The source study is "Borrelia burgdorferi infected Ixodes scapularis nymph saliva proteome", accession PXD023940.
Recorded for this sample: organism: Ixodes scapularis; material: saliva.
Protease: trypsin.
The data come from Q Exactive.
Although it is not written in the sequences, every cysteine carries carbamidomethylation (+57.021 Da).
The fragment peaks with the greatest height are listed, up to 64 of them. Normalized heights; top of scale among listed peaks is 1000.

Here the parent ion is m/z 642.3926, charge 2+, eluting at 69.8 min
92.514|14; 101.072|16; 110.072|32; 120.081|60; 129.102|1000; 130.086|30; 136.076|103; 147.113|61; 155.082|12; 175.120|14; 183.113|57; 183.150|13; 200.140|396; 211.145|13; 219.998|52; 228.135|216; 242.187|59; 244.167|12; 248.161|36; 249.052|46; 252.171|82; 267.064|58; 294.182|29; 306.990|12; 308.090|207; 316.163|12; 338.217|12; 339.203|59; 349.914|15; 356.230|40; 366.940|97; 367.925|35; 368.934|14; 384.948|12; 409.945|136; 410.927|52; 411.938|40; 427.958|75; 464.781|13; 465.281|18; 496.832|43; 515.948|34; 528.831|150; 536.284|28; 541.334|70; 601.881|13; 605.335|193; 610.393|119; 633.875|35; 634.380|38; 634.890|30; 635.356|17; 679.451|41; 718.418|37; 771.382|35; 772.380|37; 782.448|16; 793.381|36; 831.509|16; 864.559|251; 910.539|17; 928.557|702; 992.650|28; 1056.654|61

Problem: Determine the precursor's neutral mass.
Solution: Applying (m/z − 1.00728) × 2 yields 1282.771 Da.

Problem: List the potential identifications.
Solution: NLKPLLPM(ox)LTK (99%)

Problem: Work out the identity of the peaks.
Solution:
y1-H2O	129.102
y1-NH3	130.086
y1	147.113
a2	200.140
b2	228.135
y2	248.161
b3-H2O	338.217
b3-NH3	339.203
b3	356.230
y8(2+)	464.781
y9-CH4SO(2+)	496.832
y9(2+)	528.831
y5-CH4SO	541.334
y5	605.335
p-CH4SO(2+)	610.393
p-NH3(2+)	633.875
p-NH3(2+) 13C	634.380
b6	679.451
y6	718.418
y7	831.509
y8-CH4SO	864.559
y8-H2O	910.539
y8	928.557
y9-CH4SO	992.650
y9	1056.654

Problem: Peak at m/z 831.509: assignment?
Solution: The identity of the m/z 831.509 peak is y7: the last 7 residues (LLPMLTK), charge 1+.

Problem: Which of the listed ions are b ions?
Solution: b2, b3 and b6.

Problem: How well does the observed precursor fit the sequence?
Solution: The m/z should be 642.3914 in theory, so the error is +1.8 ppm.

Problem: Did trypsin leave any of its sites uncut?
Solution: Zero.